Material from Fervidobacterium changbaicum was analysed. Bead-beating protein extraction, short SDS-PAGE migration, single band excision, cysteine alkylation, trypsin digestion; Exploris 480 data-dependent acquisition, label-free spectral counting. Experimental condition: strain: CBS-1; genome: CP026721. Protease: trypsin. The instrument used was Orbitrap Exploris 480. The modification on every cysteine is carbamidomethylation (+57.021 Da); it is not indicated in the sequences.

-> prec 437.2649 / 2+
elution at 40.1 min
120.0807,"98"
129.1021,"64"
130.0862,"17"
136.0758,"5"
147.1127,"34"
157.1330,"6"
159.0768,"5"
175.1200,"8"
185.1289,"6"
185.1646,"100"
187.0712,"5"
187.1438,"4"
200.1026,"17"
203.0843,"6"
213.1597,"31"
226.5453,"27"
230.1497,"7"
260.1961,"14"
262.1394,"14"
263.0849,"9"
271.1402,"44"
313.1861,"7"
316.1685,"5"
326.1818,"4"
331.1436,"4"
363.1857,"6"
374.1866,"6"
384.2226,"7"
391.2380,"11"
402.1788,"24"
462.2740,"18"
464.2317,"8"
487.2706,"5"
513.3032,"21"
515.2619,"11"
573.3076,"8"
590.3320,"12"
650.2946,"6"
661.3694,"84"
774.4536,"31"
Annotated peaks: y1 +K 147.1127; y2 +I 260.1961; y3 +M 391.2380; y4 +A 462.2740; y5 +Q 590.3320; y6 +A 661.3694; y7 +L 774.4536; b2 +VL 213.1597; y1-H2O 129.1021; y1-NH3 130.0862; y5-NH3 573.3076; a2 185.1646; LA-CO internal 157.1330; LA internal 185.1289; AQ internal 200.1026; AM internal 203.0843; AQA internal 271.1402; LAQ internal 313.1861; AMI internal 316.1685; QAM internal 331.1436; LAQA internal 384.2226; AQAM internal 402.1788
Putative peptide: VLAQAMIK (very high, 99%)
Modifications: none
Formula: C39H72N10O10S
Calculated mass: 872.5154 Da
Intensity explained: 69%
Backbone bonds with an ion: 7 of 7
Protein: Chaperonin GroEL (groL, A0ABX5QTC8)
Protein's organism: Fervidobacterium changbaicum
Observed mass: 872.515 Da
Peptide ends: one end was not made by the enzyme
Stretches of unproven order: none